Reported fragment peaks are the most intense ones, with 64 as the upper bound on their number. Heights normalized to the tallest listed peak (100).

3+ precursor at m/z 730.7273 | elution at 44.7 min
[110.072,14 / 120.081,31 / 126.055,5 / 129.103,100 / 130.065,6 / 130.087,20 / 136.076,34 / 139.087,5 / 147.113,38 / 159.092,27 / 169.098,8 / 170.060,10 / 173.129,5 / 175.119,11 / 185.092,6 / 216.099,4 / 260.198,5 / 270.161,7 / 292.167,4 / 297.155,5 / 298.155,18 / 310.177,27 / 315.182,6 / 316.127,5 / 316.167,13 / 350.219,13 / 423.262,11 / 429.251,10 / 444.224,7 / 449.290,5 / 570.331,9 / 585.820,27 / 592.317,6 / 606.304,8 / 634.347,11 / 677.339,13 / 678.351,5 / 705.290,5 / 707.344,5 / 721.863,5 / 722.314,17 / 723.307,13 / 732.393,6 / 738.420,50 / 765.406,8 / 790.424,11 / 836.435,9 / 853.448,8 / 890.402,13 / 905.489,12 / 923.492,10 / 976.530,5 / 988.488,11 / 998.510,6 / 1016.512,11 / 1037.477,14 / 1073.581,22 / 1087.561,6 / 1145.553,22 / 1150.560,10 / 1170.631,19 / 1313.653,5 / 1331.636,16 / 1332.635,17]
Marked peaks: y1 175.12 | y5 606.30 | y6 677.34 | y7 790.42 | y9 976.53 | y10 1073.58 | y11 1170.63 | y11²⁺ 585.82 | y12²⁺ 634.35 | b3 350.22 | b4 449.29 | b10 923.49 | b10-H2O 905.49 | int. GAS 216.10 | int. PPP 292.17 | imm H 110.07
Hits:
- LVHVSTAGASPPPSVLAAMTQR 90%
Modifications: none | Theoretical neutral mass: 2189.1627 Da | Share of listed intensity explained: 22% | Bond coverage: 10 of 21 | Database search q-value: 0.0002 | Stretches of unproven order: L1-H3, S5-S10, S14-V15, A18-Q21

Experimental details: Protease for the digest: trypsin. Fragmentation method: HCD.